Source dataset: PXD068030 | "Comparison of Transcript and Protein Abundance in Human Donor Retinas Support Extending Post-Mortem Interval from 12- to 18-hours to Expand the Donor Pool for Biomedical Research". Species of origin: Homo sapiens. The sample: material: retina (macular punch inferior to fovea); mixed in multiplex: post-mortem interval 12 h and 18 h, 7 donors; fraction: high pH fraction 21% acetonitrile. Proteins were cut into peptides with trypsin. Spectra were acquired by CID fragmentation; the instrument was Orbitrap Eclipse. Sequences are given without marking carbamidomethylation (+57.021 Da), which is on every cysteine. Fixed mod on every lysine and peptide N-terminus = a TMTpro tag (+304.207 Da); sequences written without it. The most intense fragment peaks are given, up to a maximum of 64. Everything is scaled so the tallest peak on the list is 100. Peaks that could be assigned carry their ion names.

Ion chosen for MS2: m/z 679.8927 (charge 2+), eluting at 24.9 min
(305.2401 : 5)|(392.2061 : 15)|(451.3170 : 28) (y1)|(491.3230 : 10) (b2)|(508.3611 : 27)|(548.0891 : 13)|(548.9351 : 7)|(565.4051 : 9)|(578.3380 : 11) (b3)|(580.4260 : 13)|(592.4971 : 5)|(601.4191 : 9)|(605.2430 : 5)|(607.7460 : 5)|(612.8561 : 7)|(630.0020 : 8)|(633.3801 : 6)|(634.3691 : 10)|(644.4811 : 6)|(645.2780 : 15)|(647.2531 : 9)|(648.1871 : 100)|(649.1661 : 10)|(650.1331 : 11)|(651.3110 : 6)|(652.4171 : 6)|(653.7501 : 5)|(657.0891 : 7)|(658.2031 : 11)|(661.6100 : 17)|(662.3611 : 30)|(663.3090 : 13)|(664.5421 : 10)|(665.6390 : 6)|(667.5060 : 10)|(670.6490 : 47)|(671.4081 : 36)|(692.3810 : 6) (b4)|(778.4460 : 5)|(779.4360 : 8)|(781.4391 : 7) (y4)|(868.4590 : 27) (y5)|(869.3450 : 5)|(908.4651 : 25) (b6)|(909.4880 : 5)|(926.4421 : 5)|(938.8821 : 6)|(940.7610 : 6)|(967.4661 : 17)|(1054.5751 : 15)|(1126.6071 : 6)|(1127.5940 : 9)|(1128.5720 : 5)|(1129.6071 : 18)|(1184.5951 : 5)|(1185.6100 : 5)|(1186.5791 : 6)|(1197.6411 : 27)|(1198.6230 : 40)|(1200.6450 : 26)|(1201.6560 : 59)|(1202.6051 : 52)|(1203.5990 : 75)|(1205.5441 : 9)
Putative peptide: SVSNTDK (highly likely, 90%)
PTMs: only the fixed ones
Formula: C45[13C]14H101N11[15N]4O20
Calculated mass: 1357.7698 Da
Error: +0.7 ppm
Bond coverage: 4 of 6
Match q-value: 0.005
From protein: Putative PWWP domain-containing DNA repair factor 4 (PWWP4, A0A494C071)